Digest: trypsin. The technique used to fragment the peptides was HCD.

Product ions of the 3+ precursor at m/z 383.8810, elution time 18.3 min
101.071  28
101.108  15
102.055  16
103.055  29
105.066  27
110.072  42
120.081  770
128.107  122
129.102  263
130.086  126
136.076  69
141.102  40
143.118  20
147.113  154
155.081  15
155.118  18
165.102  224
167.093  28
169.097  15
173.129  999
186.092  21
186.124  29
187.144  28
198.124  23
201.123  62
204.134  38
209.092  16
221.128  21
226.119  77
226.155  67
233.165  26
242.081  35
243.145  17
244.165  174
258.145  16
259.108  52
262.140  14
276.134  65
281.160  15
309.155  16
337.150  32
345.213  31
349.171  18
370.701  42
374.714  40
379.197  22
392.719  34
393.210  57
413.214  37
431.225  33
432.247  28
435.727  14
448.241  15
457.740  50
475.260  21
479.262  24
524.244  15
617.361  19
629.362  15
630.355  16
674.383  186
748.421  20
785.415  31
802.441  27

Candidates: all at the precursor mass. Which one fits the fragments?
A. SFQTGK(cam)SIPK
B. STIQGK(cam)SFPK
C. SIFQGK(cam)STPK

Candidate C, SIFQGK(cam)STPK.

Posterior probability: 90%
Assignments: 173.13 is a2, 120.08 is immonium F, 129.10 is y1-H2O, 674.38 is y6, 244.17 is y2, 147.11 is y1, 130.09 is y1-NH3, 226.16 is y2-H2O, 276.13 is FQ internal, 201.12 is b2, 393.21 is y7-NH3++, 392.72 is y7-H2O++, 431.23 is GK(cam)ST internal, 345.21 is y3, 785.42 is y7-NH3, 101.07 is immonium Q, 432.25 is y4, 802.44 is y7, 475.26 is y8++, 617.36 is y5, 243.15 is GK(cam) internal, 101.11 is immonium K